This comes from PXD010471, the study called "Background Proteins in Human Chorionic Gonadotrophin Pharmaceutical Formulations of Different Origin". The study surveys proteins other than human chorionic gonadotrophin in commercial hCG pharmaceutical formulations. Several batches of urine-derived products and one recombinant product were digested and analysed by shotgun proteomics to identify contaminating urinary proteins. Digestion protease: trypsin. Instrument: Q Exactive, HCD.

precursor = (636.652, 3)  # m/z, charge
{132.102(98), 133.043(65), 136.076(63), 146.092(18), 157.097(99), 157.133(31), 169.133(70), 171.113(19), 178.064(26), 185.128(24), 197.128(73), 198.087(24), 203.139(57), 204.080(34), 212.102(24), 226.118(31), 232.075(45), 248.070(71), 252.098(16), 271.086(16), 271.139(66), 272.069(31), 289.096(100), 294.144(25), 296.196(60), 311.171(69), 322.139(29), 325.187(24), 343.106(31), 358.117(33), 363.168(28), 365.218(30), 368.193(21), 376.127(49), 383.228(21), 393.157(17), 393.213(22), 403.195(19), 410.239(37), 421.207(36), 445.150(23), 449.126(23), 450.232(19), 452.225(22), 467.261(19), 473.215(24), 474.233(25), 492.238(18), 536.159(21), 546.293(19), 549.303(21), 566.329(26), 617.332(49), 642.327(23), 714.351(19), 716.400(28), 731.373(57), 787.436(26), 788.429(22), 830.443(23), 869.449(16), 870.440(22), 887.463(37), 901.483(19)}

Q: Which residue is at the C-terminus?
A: That is leucine or isoleucine (L/I).

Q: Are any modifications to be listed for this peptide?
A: Yes; carbamidomethylation on C14 and carbamidomethylation on C16.

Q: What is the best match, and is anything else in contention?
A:
- GVNPVVSYAVALSC[Carbamidomethyl]QC[Carbamidomethyl]AL	0.99

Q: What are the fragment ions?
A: 132.10 y1, 203.14 y2, 363.17 y3, 157.10 b2, 271.14 b3, 368.19 b4, 467.26 b5, 566.33 b6, 887.46 b9, 185.13 y2-H2O, 473.22 y4-H2O, 450.23 b5-NH3, 549.30 b6-NH3, 869.45 b9-H2O, 870.44 b9-NH3, 296.20 PVV internal, 311.17 VNP internal, 322.14 SYA internal, 358.12 SC[Carbamidomethyl]Q-H2O internal, 376.13 SC[Carbamidomethyl]Q internal, 383.23 PVVS internal, 410.24 VNPV internal, 421.21 VSYA internal, 449.13 C[Carbamidomethyl]QC[Carbamidomethyl] internal, 536.16 SC[Carbamidomethyl]QC[Carbamidomethyl] internal, 546.29 PVVSY internal, 617.33 PVVSYA internal, 133.04 C(cam) immonium, 136.08 Y immonium

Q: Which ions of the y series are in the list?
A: y1, y2 and y3.

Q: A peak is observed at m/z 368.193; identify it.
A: m/z 368.193 is labelled b4, which refers to the first 4 residues (GVNP), charge 1+.

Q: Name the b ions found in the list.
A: b2, b3, b4, b5, b6 and b9.